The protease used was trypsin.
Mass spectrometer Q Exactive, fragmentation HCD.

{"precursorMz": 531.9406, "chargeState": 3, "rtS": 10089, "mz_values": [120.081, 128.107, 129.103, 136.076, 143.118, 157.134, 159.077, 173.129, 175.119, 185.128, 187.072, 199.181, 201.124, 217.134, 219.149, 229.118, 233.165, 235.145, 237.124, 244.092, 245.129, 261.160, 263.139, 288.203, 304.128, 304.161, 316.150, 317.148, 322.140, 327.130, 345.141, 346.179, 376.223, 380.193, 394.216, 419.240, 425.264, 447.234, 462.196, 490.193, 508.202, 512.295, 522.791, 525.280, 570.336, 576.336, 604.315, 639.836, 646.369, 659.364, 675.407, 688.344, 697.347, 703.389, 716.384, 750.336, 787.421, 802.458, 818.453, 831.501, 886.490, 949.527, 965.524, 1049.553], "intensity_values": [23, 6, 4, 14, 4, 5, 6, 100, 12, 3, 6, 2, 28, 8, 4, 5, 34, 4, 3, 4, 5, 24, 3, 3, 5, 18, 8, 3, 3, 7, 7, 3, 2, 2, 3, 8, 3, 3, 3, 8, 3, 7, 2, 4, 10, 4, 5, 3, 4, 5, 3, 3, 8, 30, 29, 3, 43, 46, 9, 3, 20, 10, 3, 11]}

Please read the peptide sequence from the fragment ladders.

For the precursor at m/z 531.9406 in charge state 3+, the neutral mass is 1592.800 Da.

Take water plus a proton (19.018) as the start and read the y series from the C-terminus:
y1 175.119: +156.101 = R
y2 288.203: +113.084 = L/I
y3 425.264: +137.061 = H
y4 512.295: +87.031 = S
y5 659.364: +147.069 = F
y6 716.384: +57.020 = G
y7 787.421: +71.037 = A
y8 886.490: +99.069 = V
y9 1049.553: +163.063 = Y
Last y ion to whole peptide (MH+): 544.25 = a stretch that the mass alone does not identify

Reading the b ions from the N-terminus, with a proton (1.007) as the start:
b2 201.124: +200.117 = possibly L/I + S, or T + V (order not shown)
b3 316.150: +115.026 = D

Given the precursor mass, the b ion at 316.150 and the y ion at 1049.553 break bonds that are 229.11 apart: possibly Q + T (order not shown)

The steps fix [200.117]D[229.11]YVAGFSHLR, where a mass stands for residues that they leave open. Any L could be I.

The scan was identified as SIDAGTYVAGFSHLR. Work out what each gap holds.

The gap of 200.117 is SI, calculated 200.116.
The gap of 229.11 is AGT, calculated 229.106.
The peptide's calculated mass is 1592.795 Da.

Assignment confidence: confident, 99%
Matched peaks: y(1) = 175.119, y(2) = 288.203, y(3) = 425.264, y(4) = 512.295, y(5) = 659.364, y(6) = 716.384, y(7) = 787.421, y(7)^2+ = 394.216, y(8) = 886.490, y(9) = 1049.553, y(9)^2+ = 525.280, y(11)^2+ = 604.315, y(12)^2+ = 639.836, y(13)^2+ = 697.347, b(2) = 201.124, b(3) = 316.150, y(13)-H2O^2+ = 688.344, a(2) = 173.129, GT internal = 159.077, DA internal = 187.072, ID internal = 229.118, YV-CO internal = 235.145, DAG internal = 244.092, YV internal = 263.139, GTY-H2O internal = 304.128, GTY internal = 322.140, DAGT internal = 345.141, imm(F) = 120.081, imm(Y) = 136.076